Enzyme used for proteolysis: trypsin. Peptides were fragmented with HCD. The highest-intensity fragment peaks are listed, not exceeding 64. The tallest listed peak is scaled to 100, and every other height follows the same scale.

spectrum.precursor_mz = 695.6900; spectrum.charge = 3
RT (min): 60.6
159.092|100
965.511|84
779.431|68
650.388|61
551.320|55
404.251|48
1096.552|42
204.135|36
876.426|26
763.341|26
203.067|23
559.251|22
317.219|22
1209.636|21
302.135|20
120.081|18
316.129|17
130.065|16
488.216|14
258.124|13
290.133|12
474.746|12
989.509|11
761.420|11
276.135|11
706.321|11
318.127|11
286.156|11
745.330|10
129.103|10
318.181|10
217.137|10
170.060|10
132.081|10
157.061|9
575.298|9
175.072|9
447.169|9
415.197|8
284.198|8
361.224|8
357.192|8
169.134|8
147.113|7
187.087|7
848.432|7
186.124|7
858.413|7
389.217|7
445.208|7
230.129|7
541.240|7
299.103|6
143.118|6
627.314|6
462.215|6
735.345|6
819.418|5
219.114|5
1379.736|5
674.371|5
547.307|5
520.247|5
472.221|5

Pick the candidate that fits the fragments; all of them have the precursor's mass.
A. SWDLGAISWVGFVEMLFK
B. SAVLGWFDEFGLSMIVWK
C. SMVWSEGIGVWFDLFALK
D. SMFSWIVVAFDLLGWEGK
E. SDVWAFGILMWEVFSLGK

E

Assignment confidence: confident
Ion assignments:
mz,ion
159.092,Imm-W
965.511,y8
779.431,y7
650.388,y6
551.320,y5
404.251,y4
1096.552,y9
204.135,y2
876.426,b8
763.341,b7
203.067,b2
559.251,b5
317.219,y3
1209.636,y10
302.135,b3
120.081,Imm-F
316.129,int WE
488.216,b4
258.124,int WA
290.133,int MW-CO
474.746,y8-NH3++
989.509,b9
761.420,y7-H2O
276.135,int AFG
706.321,b6
318.127,int MW
286.156,int VW
745.330,b7-H2O
129.103,y1-H2O
318.181,int FGI
175.072,a2
447.169,int MWE
415.197,int WEV
284.198,int GIL
357.192,int VWA
147.113,y1
848.432,a8
186.124,y2-H2O
858.413,b8-H2O
389.217,int AFGI
230.129,int WA-CO
541.240,b5-H2O
462.215,int WAFG
735.345,a7
219.114,int AF
1379.736,y12
472.221,int DVWA